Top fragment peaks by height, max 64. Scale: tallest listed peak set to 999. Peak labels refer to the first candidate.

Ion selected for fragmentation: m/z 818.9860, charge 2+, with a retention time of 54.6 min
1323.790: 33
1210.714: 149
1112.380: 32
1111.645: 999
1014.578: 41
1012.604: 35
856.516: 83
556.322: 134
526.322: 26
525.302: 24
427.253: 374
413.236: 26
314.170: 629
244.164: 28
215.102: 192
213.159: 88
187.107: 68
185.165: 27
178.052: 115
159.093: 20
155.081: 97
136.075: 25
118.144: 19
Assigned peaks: y8+ 856.516, y10+ 1014.578, y11+ 1111.645, y11++ 556.322, y12+ 1210.714, y13+ 1323.790, b2+ 215.102, b3+ 314.170, b4+ 427.253, b5+ 526.322, a2+ 187.107, internal PG 155.081, internal VI-CO 185.165, internal VI 213.159, internal VELA 413.236, internal PGTGLV 525.302
Top candidate: DVVIVPGTGLVELAVR
Certainty: 90%
Next best: none close
Mods: none
Calculated mass: 1635.9560 Da
Observed mass: 1635.957 Da
Stretches of unproven order: D1-V2, G7-T8, G9-R16

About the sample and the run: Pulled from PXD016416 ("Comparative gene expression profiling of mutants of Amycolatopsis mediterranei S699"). Sampled organism(s): Amycolatopsis mediterranei S699. The sample: material: cells. Digestion: trypsin. The instrument used was Q Exactive.